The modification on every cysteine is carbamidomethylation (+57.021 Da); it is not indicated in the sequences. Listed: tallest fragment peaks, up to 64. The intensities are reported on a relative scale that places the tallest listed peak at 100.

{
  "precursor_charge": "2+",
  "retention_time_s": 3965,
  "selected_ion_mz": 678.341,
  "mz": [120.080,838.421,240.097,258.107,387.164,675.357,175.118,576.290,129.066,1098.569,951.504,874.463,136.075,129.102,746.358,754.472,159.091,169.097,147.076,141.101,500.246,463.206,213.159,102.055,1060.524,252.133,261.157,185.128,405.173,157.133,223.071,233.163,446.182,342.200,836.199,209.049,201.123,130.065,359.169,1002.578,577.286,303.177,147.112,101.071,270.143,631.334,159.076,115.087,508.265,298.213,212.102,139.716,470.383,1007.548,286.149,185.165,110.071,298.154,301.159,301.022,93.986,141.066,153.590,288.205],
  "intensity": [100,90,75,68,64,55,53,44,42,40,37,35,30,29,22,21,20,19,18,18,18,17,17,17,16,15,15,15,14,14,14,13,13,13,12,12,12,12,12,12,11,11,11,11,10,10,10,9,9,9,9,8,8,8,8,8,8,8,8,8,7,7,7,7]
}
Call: EQFLYVICQR [high, 99%]
Molecular formula: C61H94N16O17S
Calculated monoisotopic mass: 1354.6704 Da
Intensity explained: 60%
Backbone bonds with an ion: 8 of 9
Protein: 6-phosphogluconolactonase (NITMOv2_0099, A0A0K2GJN2)
Protein positions: 376-385
Species: Nitrospira moscoviensis
Order not shown by the fragments: E1-Q2
Ions assigned:
y1	175.12
y2	303.18
y3	463.21
y4	576.29
y5	675.36
y6	838.42
y7	951.50
y8	1098.57
b2	258.11
b3	405.17
y2-NH3	286.15
y3-NH3	446.18
b2-H2O	240.10
b3-H2O	387.16
b4-H2O	500.25
a1	102.06
int(VI-CO)	185.17
int(VI)	213.16
int(FL-CO)	233.16
int(FL)	261.16
imm Q	101.07
imm F	120.08
imm Y	136.08

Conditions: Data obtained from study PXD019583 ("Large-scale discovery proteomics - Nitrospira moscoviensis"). Organism: Nitrospira moscoviensis. Sample details: run type: fraction series; strain: M-1; genome: NZ_CP011801.1; material: cells; medium: NOB mineral salts medium with nitrite; setting: membrane bioreactor, steady state; extract: soluble protein fraction, high pH reversed-phase fractionated; fraction: high pH fraction 5. Protease used: trypsin. Spectra were acquired on Q Exactive.